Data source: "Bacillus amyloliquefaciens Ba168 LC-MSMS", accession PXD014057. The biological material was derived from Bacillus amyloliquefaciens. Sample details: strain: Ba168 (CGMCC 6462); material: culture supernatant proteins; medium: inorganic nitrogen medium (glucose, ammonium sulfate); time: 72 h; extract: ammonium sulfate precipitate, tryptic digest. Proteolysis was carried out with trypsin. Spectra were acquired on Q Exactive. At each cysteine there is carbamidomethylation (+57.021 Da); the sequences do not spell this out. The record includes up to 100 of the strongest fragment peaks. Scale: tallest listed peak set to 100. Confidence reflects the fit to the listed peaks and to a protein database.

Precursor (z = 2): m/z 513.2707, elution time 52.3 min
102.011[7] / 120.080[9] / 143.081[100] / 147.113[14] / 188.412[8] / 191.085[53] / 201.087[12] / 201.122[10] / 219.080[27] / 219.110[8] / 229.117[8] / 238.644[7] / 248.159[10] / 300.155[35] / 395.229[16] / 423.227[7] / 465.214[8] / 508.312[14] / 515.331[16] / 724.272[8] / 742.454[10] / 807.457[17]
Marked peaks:
147.113	y1
248.159	y2
395.229	y3
508.312	y4
807.457	y7
219.080	b2
191.085	a2
300.155	int(AEV)
120.080	Imm-F
Possible peptides:
  SMAEVIFTK (confident, 99%)
PTMs: none
Formula: C46H76N10O14S
Matched intensity: 48%
Bond coverage: 5 of 8
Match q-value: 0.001
Protein match: Cysteine desulfurase (sufS, A0AAP3YHT3)
Position in protein: 82-90
Taxon: Bacillus amyloliquefaciens
Observed mass: 1024.527 Da
Order taken from the database: S1-M2, A3-V5